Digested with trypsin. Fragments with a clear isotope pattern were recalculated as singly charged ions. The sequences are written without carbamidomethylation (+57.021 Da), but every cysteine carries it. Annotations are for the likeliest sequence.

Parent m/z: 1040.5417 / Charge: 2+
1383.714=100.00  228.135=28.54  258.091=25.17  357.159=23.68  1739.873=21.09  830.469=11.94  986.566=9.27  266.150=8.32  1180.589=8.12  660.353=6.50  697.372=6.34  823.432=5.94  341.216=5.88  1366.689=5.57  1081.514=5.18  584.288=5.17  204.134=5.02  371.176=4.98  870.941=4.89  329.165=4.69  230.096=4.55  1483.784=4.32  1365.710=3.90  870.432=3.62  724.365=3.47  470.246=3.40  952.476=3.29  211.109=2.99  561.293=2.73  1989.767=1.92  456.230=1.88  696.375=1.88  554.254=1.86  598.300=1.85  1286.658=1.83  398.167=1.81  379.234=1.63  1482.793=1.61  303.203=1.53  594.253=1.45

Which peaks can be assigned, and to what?
204.13 → y2 +GK
303.20 → y3 +V
561.29 → y5 +EE
660.35 → y6 +V
830.47 → y8 +GI
986.57 → y10 +GV
1286.66 → y13 +GNE
1383.71 → y14 +P
1482.79 → y15 +V
1739.87 → y17 +PC
870.43 → y17 2+
228.14 → b2 +VQ
341.22 → b3 +L
598.30 → b5 +PC
697.37 → b6 +V
1365.71 → y14-H2O
1366.69 → y14-NH3
211.11 → b2-NH3
230.10 → internal PC-CO
258.09 → internal PC
357.16 → internal PCV
371.18 → internal LPC
398.17 → internal PGNE
470.25 → internal LPCV
554.25 → internal PGNEGV
870.94 → y17 2+ isotope

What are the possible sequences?
VQLPCVPGNEGVGIVEEVGK
ID confidence: 0.99

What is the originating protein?
Enoyl-[acyl-carrier-protein] reductase, mitochondrial (LOC113500303, A0A7E5W9G5, Trichoplusia ni), residues 88 to 107.

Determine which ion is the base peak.
The peak at m/z 1383.714 belongs to y14, i.e. the last 14 residues (PGNEGVGIVEEVGK), charge 1+.

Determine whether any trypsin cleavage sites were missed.
No.